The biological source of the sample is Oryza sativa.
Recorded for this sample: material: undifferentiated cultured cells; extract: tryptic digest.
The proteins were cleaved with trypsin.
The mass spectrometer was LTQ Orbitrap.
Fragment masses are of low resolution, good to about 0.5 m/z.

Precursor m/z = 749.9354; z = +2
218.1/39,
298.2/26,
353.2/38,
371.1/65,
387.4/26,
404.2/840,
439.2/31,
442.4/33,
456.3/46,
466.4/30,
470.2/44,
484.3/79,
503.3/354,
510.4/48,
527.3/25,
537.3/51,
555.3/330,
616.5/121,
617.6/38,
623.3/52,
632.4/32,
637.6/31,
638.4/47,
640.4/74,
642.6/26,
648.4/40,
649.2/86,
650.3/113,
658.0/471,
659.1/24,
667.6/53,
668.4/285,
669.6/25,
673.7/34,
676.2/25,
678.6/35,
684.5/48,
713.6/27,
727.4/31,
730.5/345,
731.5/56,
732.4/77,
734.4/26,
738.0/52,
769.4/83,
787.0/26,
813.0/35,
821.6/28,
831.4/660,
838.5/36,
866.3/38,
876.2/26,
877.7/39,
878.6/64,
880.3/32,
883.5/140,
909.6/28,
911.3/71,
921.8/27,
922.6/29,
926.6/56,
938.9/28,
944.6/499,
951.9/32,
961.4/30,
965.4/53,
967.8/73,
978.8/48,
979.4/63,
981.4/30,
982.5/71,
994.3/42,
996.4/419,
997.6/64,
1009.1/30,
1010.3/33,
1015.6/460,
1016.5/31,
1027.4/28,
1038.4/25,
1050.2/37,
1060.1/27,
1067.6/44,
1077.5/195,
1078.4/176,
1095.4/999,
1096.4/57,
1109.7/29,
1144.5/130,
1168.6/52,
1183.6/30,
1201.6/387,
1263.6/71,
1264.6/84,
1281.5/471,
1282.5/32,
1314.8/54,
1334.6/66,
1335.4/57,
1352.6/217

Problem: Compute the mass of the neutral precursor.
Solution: Taking the proton mass 1.00728 off the m/z and then multiplying by 2 gives 1497.856 Da.

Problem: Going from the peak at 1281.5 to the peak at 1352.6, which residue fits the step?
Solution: The spacing comes out at 71.1. That corresponds to alanine (A), residue mass 71.0.

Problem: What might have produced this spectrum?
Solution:
#1 LAIGEALTNLVWAK	firm, 99%

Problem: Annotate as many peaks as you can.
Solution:
m/z 218.1: y2
m/z 298.2: b3
m/z 404.2: y3
m/z 456.3: a5
m/z 484.3: b5
m/z 503.3: y4
m/z 527.3: a6
m/z 537.3: b6-H2O
m/z 555.3: b6
m/z 616.5: y5
m/z 617.6: y5 M+1
m/z 649.2: y12-H2O 2+
m/z 650.3: b7-H2O
m/z 658.0: y12 2+
m/z 668.4: b7
m/z 669.6: b7 M+1
m/z 730.5: y6
m/z 731.5: y6 M+1
m/z 769.4: b8
m/z 831.4: y7
m/z 866.3: b9-NH3
m/z 883.5: b9
m/z 944.6: y8
m/z 996.4: b10
m/z 1015.6: y9
m/z 1016.5: y9 M+1
m/z 1077.5: b11-H2O
m/z 1095.4: b11
m/z 1096.4: b11 M+1
m/z 1144.5: y10
m/z 1183.6: y11-H2O
m/z 1201.6: y11
m/z 1263.6: b12-H2O
m/z 1264.6: b12-NH3
m/z 1281.5: b12
m/z 1282.5: b12 M+1
m/z 1314.8: y12
m/z 1352.6: b13

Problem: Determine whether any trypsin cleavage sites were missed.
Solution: None present.

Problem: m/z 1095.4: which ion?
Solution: That's b11 at m/z 1095.4, in other words the first 11 residues (LAIGEALTNLV), charge 1+.